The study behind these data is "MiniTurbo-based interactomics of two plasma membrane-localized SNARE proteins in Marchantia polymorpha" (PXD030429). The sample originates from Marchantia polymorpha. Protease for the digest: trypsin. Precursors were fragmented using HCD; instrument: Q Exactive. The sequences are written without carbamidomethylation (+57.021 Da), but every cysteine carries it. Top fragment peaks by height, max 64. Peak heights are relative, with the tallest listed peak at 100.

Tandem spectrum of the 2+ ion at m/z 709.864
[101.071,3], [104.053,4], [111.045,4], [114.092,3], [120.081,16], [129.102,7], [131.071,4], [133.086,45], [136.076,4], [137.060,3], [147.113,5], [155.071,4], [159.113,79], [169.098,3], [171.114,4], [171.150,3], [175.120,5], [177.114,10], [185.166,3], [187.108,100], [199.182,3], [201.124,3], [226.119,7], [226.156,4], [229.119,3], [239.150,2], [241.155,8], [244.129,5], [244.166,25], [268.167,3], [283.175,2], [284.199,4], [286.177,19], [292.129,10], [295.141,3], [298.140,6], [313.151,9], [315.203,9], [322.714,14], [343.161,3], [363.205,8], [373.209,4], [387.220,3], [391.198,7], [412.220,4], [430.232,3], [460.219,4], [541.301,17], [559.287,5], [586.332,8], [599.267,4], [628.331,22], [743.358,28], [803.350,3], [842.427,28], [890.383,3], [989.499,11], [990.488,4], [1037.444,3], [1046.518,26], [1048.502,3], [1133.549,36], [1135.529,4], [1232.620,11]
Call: SVVSGFVDSPEAPK, probability 0.99
Monoisotopic mass: 1417.7089 Da; Cleavages seen: 11 of 13; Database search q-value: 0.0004; Neutral mass: 1417.713 Da
Ion assignments: 120.081 = immonium F, 129.102 = y1-H2O, 147.113 = y1, 159.113 = a2, 169.098 = b2-H2O, 187.108 = b2, 226.119 = VSG-H2O internal, 226.156 = y2-H2O, 244.129 = VSG internal, 244.166 = y2, 268.167 = b3-H2O, 286.177 = b3, 292.129 = SGF internal, 298.140 = PEA internal, 315.203 = y3, 373.209 = b4, 391.198 = VSGF internal, 412.220 = b5-H2O, 430.232 = b5, 541.301 = y5, 559.287 = b6-H2O, 628.331 = y6, 743.358 = y7, 842.427 = y8, 989.499 = y9, 1046.518 = y10, 1133.549 = y11, 1232.620 = y12